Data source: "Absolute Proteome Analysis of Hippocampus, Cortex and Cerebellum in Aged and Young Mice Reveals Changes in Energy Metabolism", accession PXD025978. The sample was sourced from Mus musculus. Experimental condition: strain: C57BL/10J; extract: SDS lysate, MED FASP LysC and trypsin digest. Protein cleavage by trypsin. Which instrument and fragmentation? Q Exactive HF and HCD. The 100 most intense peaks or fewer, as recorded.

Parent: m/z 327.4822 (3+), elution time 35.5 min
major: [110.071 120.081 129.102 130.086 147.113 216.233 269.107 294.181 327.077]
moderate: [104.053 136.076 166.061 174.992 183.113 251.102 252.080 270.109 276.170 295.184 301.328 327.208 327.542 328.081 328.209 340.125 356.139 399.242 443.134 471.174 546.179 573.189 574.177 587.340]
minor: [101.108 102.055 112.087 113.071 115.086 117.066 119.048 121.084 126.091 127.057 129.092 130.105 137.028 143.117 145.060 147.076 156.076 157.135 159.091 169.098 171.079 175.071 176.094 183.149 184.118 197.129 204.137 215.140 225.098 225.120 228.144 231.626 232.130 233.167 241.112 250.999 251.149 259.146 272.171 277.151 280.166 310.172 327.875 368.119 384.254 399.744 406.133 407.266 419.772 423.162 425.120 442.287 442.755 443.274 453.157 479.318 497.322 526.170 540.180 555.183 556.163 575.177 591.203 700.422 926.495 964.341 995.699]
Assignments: 147.113 [y1 +K] | 294.181 [y2 +F] | 407.266 [y3 +I] | 204.137 [y3^2] | 269.107 [b2 +MH] | 356.139 [b3 +S] | 574.177 [b5 +DC] | 129.102 [y1-H2O] | 130.086 [y1-NH3] | 276.170 [y2-H2O] | 277.151 [y2-NH3] | 453.157 [b4-H2O] | 556.163 [b5-H2O] | 241.112 [a2] | 546.179 [a5] | 225.098 [int. HS] | 340.125 [int. HSD] | 443.134 [int. HSDC] | 101.108 [imm. K] | 104.053 [imm. M] | 110.071 [imm. H] | 120.081 [imm. F] | 121.084 [imm. F M+1] | 130.105 [y1-H2O M+1] | 270.109 [b2 M+1] | 295.184 [y2 M+1] | 575.177 [b5 M+1]
Peptide: MHSDCIFK
Assignment confidence: confident
Close rivals: none close
Modifications: none
Calculated mass: 979.4256 Da
Cleavages seen: 5 of 7
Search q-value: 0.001
Organism: Mus musculus
Measured neutral mass: 979.425 Da
Specificity: one end was not made by the enzyme
Order taken from the database: M1-H2, D4-C5